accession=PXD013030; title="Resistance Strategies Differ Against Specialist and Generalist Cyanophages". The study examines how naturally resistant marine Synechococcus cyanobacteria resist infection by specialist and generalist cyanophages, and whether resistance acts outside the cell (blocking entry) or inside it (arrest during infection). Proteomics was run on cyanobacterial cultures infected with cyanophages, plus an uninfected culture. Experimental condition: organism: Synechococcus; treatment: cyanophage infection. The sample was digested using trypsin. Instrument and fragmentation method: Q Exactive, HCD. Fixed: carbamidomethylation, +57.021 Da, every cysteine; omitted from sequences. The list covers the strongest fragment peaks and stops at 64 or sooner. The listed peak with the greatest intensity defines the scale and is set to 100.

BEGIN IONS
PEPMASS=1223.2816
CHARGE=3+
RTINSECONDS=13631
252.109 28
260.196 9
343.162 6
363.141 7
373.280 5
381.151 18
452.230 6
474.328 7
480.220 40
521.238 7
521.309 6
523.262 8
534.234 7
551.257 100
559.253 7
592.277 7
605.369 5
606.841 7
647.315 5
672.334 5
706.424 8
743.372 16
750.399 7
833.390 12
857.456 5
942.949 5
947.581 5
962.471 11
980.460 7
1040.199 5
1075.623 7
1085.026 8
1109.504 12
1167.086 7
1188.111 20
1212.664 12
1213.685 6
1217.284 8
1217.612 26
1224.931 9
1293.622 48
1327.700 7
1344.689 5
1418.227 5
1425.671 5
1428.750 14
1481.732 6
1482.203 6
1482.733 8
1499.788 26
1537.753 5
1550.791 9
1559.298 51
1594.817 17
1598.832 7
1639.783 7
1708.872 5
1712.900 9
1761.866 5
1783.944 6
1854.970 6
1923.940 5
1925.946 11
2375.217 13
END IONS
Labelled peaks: 260.196 y2, 1428.750 y12, 1499.788 y13, 750.399 y13++, 1712.900 y15, 1783.944 y16, 1854.970 y17, 2375.217 y21, 1188.111 y21++, 1344.689 y24++, 1418.227 y25++, 1559.298 y28++, 1594.817 y29++, 1708.872 y31++, 252.109 b2, 381.151 b3, 480.220 b4, 551.257 b5, 833.390 b8, 980.460 b9, 1109.504 b10, 1293.622 b12, 647.315 b12++, 1537.753 b14, 942.949 b17++, 1085.026 b20++, 1550.791 y28-NH3++, 363.141 b3-H2O, 534.234 b5-NH3, 523.262 a5, 1217.284 prec-H2O+++, 1217.612 prec-NH3+++, 343.162 internal NEV, 521.238 internal PFFE, 559.253 internal PGQFE, 592.277 internal PFFEA, 672.334 internal PGQFEI
Peptide candidates:
1. HNEVAPGQFEIAPFFEAANVASDHQQLLM(ox)TVLK (0.50)
2. HNEVAPGQFEIAPFFEAANVASDHQQLIM(ox)TVLK (0.50)
These differ only by I and L, which have the same mass.